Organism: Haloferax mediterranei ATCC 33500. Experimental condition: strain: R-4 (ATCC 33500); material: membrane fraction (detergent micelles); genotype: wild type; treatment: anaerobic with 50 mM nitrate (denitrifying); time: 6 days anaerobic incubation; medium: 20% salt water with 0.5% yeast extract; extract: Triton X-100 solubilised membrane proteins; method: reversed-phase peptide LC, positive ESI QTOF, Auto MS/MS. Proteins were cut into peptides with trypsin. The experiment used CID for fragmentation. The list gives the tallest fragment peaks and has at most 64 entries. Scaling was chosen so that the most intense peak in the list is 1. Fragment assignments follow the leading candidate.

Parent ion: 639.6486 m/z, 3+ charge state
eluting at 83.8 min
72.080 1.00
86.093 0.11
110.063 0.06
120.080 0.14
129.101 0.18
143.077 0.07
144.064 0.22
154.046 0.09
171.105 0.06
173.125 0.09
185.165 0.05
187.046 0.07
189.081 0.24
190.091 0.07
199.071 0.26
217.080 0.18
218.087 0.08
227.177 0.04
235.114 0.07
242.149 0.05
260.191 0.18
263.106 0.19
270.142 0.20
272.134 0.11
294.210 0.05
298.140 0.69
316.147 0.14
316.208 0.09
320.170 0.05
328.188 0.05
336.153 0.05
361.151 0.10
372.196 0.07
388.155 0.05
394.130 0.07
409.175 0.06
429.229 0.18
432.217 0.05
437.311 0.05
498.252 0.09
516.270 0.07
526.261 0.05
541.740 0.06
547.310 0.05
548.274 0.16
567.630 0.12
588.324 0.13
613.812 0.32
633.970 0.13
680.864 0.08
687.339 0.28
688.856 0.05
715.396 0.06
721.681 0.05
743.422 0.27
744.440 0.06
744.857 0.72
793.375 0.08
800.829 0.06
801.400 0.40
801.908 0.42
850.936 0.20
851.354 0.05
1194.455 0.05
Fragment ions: y2 +LK (260.191), y5 +ASE (547.310), y7 +PV (743.422), y11(2+) (613.812), y12(2+) +F (687.339), y13(2+) +D (744.857), y14(2+) +L (801.400), y15(2+) +V (850.936), b2 +DT (217.080), b3 +V (316.147), b4 +L (429.229), y1-H2O (129.101), b2-H2O (199.071), b3-H2O (298.140), b5-H2O (526.261), parent-NH3(3+) (633.970), imm(V) (72.080), imm(L/I) (86.093), imm(F) (120.080), y14(2+) iso1 (801.908)
Call: DTVLDFMQSHPVASELK, probability 0.90
Precursor error: -5.7 ppm; Intensity explained: 62%; Cleavages seen: 8 of 16; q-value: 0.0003; From protein: Fe3+-hydroxamate ABC transporter substrate-binding protein (HFX_1529, I3R4S6); Neutral mass: 1915.924 Da; Residues whose order the peaks leave open: D1-T2, M7-H10, P11-V12, A13-E15, L16-K17